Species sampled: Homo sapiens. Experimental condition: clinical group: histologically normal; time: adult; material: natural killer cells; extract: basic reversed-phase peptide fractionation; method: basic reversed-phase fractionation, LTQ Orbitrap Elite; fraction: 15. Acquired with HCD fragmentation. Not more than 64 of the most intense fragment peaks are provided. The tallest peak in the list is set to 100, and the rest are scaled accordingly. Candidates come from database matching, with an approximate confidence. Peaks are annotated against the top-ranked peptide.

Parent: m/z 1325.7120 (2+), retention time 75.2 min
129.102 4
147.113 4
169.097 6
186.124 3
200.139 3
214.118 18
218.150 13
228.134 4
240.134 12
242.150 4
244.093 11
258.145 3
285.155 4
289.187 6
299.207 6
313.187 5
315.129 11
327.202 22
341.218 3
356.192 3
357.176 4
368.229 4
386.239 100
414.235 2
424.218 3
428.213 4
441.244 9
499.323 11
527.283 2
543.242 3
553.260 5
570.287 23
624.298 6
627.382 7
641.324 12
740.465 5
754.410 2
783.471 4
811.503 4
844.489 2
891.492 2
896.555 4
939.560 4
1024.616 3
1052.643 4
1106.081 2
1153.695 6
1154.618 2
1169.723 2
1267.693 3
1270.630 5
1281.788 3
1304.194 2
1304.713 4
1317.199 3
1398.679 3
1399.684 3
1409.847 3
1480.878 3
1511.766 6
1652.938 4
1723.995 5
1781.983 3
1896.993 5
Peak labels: 147.113 = y1, 218.150 = y2, 289.187 = y3, 386.239 = y4, 499.323 = y5, 627.382 = y6, 740.465 = y7, 811.503 = y8, 939.560 = y9, 1052.643 = y10, 1153.695 = y11, 1281.788 = y12, 1409.847 = y13, 1480.878 = y14, 1652.938 = y16, 1781.983 = y17, 891.492 = y17++, 1896.993 = y18, 214.118 = b2, 327.202 = b3, 441.244 = b4, 570.287 = b5, 641.324 = b6, 754.410 = b7, 129.102 = y1-H2O, 200.139 = y2-H2O, 368.229 = y4-H2O, 424.218 = b4-NH3, 553.260 = b5-NH3, 624.298 = b6-NH3, 186.124 = a2, 299.207 = a3, 1317.199 = p-NH3++, 169.097 = int. PA, 228.134 = int. IN, 240.134 = int. PAA, 242.150 = int. LQ, 244.093 = int. NE, 313.187 = int. LQA, 315.129 = int. NEA, 341.218 = int. LIN, 357.176 = int. INE, 414.235 = int. TLQA, 428.213 = int. INEA
Hits: {"(+43.01)-GLINEALDEGDAQKTLQALQIPAAK": "very high, 99%"}
Molecular formula: C114H192N32O40; Backbone bonds with an ion: 22 of 24; Protein's organism: Homo sapiens; Order taken from the database: G1-L2, G10-D11